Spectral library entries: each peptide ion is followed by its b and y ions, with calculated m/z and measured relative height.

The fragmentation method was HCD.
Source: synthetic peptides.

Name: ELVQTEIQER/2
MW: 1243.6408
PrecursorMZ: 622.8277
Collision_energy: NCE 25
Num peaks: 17
175.1190 90 y1
243.1339 599 b2
304.1616 130 y2
342.2024 150 b3
432.2201 280 y3
452.2302 180 y7^2
470.2609 60 b4
501.7644 210 y8^2
545.3042 280 y4
558.3064 20 y9^2
571.3086 50 b5
674.3468 400 y5
700.3512 30 b6
775.3945 999 y6
813.4352 20 b7
903.4531 829 y7
1002.5214 360 y8

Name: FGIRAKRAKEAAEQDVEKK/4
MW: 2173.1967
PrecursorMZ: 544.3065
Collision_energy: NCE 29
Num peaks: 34
147.1128 340 y1
252.1630 136 y4^2
275.2078 477 y2
309.6765 91 y5^2
373.7058 227 y6^2
404.2504 204 y3
410.2473 68 b11^3
415.2614 45 b7^2
433.9263 386 b12^3
438.2271 91 y7^2
473.7456 45 y8^2
476.9405 749 b13^3
503.3188 318 y4
509.2642 45 y9^2
514.8275 23 b9^2
519.6267 500 b14^3
543.9688 545 y14^3
557.9691 999 b15^3
579.3488 114 b10^2
590.9918 136 b16^3
614.8673 182 b11^2
618.3457 636 y5
634.0060 318 b17^3
650.3859 386 b12^2
673.3515 68 y12^2
676.3834 23 y18^3
676.7043 114 b18^3
714.9072 726 b13^2
746.4043 250 y6
778.9364 91 b14^2
836.4499 318 b15^2
875.4469 91 y7
885.9841 114 b16^2
950.5054 182 b17^2

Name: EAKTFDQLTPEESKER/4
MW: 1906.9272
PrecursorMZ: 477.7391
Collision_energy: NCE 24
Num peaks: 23
175.1190 50 y1
201.0870 50 b2
260.1479 30 y4^2
292.1470 40 y7^3
304.1616 10 y2
325.8296 40 y8^3
389.1905 20 y6^2
406.2104 20 y10^3
437.7169 999 y7^2
488.2407 789 y8^2
517.7613 10 b9^2
519.2885 30 y4
544.7828 190 y9^2
569.9565 40 y14^3
577.2980 10 b5
593.6355 20 y15^3
608.8120 30 y10^2
648.3311 40 y5
666.3255 20 y11^2
692.3250 30 b6
777.3737 40 y6
820.3835 30 b7
874.4265 70 y7

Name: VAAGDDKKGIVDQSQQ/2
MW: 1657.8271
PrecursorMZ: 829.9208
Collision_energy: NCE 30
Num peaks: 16
147.0764 768 y1
171.1128 999 b2
275.1350 538 y2
362.1670 307 y3
490.2256 538 y4
585.3117 461 b12^2
605.2526 307 y5
623.3253 307 y11^2
744.8681 692 y14^2
756.8863 768 b15^2
785.4152 461 b8
955.5208 615 b10
1002.5214 307 y9
1054.5891 768 b11
1169.6161 538 b12
1297.6747 692 b13

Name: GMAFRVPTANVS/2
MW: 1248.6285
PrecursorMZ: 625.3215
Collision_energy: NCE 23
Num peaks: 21
189.0692 70 b2
205.1183 120 y2
260.1064 50 b3
319.1612 30 y3
390.1983 10 y4
466.2446 40 b9^2
523.2660 829 b10^2
531.2905 20 y10^2
563.2759 60 b5
572.8002 999 b11^2
588.2988 160 y6
596.8108 659 y11^2
662.3443 230 b6
687.3672 30 y7
759.3970 10 b7
843.4683 30 y8
860.4447 40 b8
931.4818 130 b9
990.5367 30 y9
1045.5248 370 b10
1061.5739 40 y10

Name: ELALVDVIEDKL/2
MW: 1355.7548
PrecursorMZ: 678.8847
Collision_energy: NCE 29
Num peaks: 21
132.1019 40 y1
243.1339 779 b2
260.1969 230 y2
314.1711 979 b3
375.2238 280 y3
427.2551 380 b4
465.7608 20 y8^2
504.2664 380 y4
522.3028 30 y9^2
526.3235 90 b5
557.8214 10 y10^2
617.3505 360 y5
641.3505 70 b6
716.4189 220 y6
740.4189 70 b7
831.4458 999 y7
853.5029 20 b8
930.5142 949 y8
1043.5983 380 y9
1114.6354 599 y10
1227.7195 10 y11

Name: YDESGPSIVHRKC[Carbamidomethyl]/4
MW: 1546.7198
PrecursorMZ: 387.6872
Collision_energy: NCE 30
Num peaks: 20
179.0485 180 y1
279.0975 400 b2
300.6554 370 y4^2
307.1435 70 y2
332.8518 430 y8^3
350.1896 569 y5^2
351.8589 20 y9^3
406.7316 240 y6^2
408.1401 140 b3
450.2476 999 y7^2
463.2446 180 y3
495.1722 60 b4
498.7740 440 y8^2
527.2847 110 y9^2
552.1936 90 b5
570.8008 120 y10^2
600.3035 689 y4
699.3719 569 y5
812.4559 80 y6
899.4880 110 y7

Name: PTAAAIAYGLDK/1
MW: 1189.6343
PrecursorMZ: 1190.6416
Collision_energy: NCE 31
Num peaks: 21
147.1128 40 y1
199.1077 50 b2
262.1397 130 y2
270.1448 190 b3
341.1819 420 b4
375.2238 60 y3
412.2191 999 b5
432.2453 280 y4
525.3031 539 b6
595.3086 619 y5
596.3402 490 b7
666.3457 839 y6
759.4036 160 b8
779.4298 350 y7
816.4250 190 b9
850.4669 180 y8
921.5040 100 y9
929.5091 60 b10
992.5411 80 y10
1044.5360 130 b11
1093.5887 30 y11